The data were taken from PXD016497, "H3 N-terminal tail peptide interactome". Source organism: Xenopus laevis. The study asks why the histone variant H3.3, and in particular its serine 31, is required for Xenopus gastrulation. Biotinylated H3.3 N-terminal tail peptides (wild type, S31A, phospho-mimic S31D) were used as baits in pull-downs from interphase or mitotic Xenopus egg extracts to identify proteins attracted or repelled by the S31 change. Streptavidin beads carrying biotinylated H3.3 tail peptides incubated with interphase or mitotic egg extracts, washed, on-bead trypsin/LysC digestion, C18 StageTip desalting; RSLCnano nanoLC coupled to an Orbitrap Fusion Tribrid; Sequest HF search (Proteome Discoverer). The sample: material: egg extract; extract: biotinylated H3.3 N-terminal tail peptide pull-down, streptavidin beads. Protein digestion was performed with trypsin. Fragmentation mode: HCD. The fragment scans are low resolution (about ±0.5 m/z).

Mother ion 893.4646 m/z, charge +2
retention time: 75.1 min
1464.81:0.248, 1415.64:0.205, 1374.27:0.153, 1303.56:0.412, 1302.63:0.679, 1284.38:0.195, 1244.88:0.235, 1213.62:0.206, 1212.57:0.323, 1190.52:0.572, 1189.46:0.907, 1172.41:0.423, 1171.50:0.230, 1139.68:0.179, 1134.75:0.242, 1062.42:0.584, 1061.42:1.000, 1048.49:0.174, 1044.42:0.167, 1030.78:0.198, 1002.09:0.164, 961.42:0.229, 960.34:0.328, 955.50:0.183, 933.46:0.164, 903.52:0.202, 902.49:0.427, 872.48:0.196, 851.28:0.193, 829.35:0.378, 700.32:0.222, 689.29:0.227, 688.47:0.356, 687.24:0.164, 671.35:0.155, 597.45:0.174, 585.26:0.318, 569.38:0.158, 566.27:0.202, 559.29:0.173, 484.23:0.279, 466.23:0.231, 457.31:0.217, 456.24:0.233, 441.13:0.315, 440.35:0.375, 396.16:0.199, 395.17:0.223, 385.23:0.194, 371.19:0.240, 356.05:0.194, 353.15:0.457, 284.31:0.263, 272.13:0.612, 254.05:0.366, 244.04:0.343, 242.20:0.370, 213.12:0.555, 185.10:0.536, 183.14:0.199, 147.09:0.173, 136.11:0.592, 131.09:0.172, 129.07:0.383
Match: VIASLLQTMEDQANPR (99%)
PTMs: none; Chemical formula: C75H128N22O26S; Precursor mass error: +3.1 ppm; Measured neutral mass: 1784.915 Da; Residues whose order the peaks leave open: V1-I2, A3-S4, Q12-N14, P15-R16
Annotation:
272.13: y2
585.26: y5
700.32: y6
829.35: y7
960.34: y8
1061.42: y9
1189.46: y10
1302.63: y11
1415.64: y12
213.12: b2
371.19: b4
484.23: b5
597.45: b6
254.05: y2-H2O
1044.42: y9-NH3
1171.50: y10-H2O
353.15: b4-H2O
466.23: b5-H2O
185.10: a2
456.24: a5
569.38: a6
961.42: y8+i
1062.42: y9+i
1190.52: y10+i
1303.56: y11+i